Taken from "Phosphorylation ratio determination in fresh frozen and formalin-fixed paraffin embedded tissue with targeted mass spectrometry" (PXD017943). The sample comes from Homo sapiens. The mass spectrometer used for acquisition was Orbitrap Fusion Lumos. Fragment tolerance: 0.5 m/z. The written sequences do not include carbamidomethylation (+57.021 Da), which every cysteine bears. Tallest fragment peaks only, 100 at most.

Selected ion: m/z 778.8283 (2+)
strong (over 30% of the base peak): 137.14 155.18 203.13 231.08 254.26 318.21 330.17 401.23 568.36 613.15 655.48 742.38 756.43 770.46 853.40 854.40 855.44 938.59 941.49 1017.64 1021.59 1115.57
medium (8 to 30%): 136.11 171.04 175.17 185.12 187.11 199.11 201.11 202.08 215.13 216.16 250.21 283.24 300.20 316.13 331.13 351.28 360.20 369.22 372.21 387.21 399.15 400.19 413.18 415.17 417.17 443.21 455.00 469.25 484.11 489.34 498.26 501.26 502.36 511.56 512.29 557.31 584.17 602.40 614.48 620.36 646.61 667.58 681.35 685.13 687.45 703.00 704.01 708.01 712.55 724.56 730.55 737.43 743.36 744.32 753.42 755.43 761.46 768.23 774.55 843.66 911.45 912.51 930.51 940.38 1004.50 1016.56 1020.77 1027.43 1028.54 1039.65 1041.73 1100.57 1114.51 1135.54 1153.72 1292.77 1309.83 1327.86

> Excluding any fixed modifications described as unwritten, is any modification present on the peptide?
Yes. Present: phosphorylation on S11.

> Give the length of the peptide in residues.
A total of 14 residues.

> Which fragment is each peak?
175.17 (y1); 187.11 (a2); 215.13 (b2); 330.17 (b3); 401.23 (y3); 443.21 (b4); 512.29 (b5-H2O); 557.31 (y5-H3PO4); 568.36 (y4); 614.48 (y11 2+); 655.48 (y5); 755.43 (y7-H3PO4); 756.43 (y6); 853.40 (y7); 940.38 (y8); 1016.56 (y10-H3PO4); 1027.43 (y9); 1114.51 (y10)

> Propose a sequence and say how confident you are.
VDDLSSSPTSS[+79.9663]PER, good; or VDDLSSSPTS[+79.9663]SPER, speculative
These differ only in where the modification sits.